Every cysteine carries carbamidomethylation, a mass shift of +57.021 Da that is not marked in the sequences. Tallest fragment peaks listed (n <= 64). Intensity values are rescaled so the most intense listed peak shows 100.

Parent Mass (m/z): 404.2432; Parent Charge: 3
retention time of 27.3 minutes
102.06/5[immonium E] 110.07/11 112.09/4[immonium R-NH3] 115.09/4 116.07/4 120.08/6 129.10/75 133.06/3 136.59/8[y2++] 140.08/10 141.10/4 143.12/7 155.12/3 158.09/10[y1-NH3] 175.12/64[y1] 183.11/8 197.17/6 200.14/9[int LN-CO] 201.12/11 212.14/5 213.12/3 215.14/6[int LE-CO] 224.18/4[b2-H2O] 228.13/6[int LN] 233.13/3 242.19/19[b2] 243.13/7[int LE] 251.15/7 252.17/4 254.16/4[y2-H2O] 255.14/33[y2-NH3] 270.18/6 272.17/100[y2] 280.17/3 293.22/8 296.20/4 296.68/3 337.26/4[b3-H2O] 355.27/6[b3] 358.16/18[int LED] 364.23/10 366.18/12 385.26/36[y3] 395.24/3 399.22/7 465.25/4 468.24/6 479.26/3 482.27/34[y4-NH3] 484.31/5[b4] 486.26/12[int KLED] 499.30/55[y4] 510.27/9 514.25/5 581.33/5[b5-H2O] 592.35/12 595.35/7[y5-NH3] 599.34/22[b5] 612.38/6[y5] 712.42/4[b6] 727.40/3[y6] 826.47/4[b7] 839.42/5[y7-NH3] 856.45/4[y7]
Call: LKLEDLNLPR
ID confidence: fairly high, 95%
Could also be: none
Formula: C54H95N15O16
Error: -0.3 ppm
Share of listed intensity explained: 65%
Cleavages seen: 8 of 9
Precursor neutral mass: 1209.708 Da

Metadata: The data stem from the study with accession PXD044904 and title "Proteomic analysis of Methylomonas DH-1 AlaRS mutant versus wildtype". Taxon: Methylomonas sp. The digest was prepared with trypsin. Mass spectrometer: Q Exactive Plus. Fragmentation method: HCD.